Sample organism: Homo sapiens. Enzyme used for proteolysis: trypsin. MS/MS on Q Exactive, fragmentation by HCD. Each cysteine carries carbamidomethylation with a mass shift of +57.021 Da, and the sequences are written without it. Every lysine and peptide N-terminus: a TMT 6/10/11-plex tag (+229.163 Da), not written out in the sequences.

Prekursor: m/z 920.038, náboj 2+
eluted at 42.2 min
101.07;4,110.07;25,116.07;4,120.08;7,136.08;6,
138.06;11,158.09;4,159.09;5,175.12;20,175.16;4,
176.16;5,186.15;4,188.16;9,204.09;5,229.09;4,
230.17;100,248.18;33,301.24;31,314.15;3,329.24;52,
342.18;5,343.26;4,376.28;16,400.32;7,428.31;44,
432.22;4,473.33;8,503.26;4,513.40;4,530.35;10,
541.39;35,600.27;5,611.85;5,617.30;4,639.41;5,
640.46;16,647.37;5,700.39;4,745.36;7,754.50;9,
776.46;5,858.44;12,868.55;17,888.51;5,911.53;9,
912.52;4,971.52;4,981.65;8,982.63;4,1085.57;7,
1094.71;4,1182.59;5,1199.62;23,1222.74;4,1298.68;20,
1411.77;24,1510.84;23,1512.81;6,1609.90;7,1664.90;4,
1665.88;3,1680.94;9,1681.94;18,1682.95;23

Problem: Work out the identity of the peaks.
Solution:
175.12  y1
432.22  y3
503.26  y4
617.30  y5
745.36  y6
858.44  y7
971.52  y8
1085.57  y9
1199.62  y10
1298.68  y11
1411.77  y12
1510.84  y13
329.24  b1
428.31  b2
541.39  b3
640.46  b4
754.50  b5
868.55  b6
1094.71  b8
158.09  y1-NH3
600.27  y5-NH3
1182.59  y10-NH3
301.24  a1
400.32  a2
513.40  a3
911.53  precursor-NH3 2+
229.09  internal NN
314.15  internal QNA
342.18  internal NNI
101.07  imm. Q
230.17  whole tag

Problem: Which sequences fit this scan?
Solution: VVLVNNILQNAQER 99%